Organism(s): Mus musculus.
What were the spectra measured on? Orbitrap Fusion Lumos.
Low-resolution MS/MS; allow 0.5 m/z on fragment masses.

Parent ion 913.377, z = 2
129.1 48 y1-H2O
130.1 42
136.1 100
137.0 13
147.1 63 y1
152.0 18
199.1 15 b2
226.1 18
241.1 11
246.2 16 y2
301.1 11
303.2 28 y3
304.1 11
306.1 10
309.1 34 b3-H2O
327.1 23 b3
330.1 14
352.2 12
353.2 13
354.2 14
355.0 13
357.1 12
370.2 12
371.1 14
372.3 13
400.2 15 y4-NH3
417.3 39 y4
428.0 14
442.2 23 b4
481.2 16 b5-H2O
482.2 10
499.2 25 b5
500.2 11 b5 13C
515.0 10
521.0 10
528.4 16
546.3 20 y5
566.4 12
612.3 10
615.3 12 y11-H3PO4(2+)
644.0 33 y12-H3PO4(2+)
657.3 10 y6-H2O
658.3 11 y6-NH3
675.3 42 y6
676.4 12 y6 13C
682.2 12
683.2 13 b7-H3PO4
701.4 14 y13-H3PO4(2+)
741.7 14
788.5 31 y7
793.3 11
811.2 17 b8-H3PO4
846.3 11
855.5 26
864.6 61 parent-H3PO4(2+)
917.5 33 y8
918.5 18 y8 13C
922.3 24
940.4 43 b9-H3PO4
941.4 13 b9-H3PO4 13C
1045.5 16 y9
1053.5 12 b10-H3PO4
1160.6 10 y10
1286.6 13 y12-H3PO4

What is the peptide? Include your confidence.
  [Gln->pyro-Glu]-QSQDGS[Phospho]DKEIEENGVK: 0.99

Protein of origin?
17S U2 SnRNP complex component HTATSF1 (Htatsf1, Q8BGC0), residues 555 to 570.